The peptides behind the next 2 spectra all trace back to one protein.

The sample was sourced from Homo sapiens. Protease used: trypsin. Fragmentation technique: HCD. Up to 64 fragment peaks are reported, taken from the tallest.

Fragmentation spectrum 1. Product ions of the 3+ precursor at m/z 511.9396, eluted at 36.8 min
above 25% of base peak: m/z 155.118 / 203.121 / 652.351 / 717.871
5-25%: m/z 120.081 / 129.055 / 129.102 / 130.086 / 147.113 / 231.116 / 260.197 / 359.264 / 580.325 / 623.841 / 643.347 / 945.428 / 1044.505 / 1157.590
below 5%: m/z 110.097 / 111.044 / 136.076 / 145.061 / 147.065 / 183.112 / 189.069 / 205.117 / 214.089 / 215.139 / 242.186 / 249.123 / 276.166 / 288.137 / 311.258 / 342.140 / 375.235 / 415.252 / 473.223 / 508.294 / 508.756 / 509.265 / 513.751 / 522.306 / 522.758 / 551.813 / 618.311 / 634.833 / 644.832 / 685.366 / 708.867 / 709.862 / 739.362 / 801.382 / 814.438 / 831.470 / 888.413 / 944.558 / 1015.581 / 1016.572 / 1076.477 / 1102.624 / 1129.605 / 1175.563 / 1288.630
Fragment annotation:
652.351	y13 2+
203.121	a2
717.871	y14 2+
147.113	y1
231.116	b2
260.197	y2
129.102	y1-H2O
623.841	y12 2+
130.086	y1-NH3
359.264	y3
580.325	y11 2+
643.347	y13-H2O 2+
831.470	y7
944.558	y8
708.867	y14-H2O 2+
551.813	y10 2+
1015.581	y9
242.186	y2-H2O
814.438	y7-NH3
508.294	y9 2+
1102.624	y10
189.069	internal-MG
288.137	b3
145.061	internal-GS
Peptide candidates:
#1 VMGSGSALSRNDVLK | 99%

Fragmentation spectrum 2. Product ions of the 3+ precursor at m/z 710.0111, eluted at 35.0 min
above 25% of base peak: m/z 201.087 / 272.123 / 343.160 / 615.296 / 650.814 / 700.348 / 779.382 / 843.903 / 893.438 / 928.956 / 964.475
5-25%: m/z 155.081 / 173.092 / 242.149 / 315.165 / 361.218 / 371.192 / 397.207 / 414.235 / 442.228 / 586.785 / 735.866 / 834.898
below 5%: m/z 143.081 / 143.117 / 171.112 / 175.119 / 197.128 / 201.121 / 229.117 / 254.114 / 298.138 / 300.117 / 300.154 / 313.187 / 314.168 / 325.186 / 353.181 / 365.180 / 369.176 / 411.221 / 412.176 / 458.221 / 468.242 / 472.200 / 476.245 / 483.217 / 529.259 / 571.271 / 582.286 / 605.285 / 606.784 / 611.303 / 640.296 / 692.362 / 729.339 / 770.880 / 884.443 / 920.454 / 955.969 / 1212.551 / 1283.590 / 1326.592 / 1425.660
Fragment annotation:
843.903	y16 2+
893.438	y17 2+
779.382	y15 2+
964.475	y19 2+
272.123	b3
201.087	b2
928.956	y18 2+
615.296	y11 2+
700.348	y13 2+
650.814	y12 2+
343.160	b4
735.866	y14 2+
361.218	y3
173.092	a2
834.898	y16-H2O 2+
442.228	b5
315.165	a4
586.785	y10 2+
371.192	internal-EAAV
414.235	a5
242.149	internal-AAV
155.081	internal-GP
175.119	y1
300.154	internal-AVE
229.117	internal-VE
476.245	y4
143.081	internal-AA
1212.551	y11-NH3
171.112	internal-AV
571.271	b6
1283.590	y12-NH3
143.117	internal-AV-CO
729.339	b8
640.296	b7-H2O
605.285	y5
955.969	y19-NH3 2+
606.784	y11-NH3 2+
201.121	internal-VE-CO
325.186	internal-VAGP
254.114	b3-H2O
Peptide candidates:
#1 AEAAVESAVAGPQGREQ(+0.98)DVSR | 90%
#2 AEAAVESAVAGPQ(+0.98)GREQDVSR | 10%
Localization is not certain.

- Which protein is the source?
  Sedoheptulokinase (SHPK, Q9UHJ6).

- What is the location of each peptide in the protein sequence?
  AEAAVESAVAGPQGREQDVSR (44-64), VMGSGSALSRNDVLK (427-441).

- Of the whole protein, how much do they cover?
  36 of its 478 residues (8%).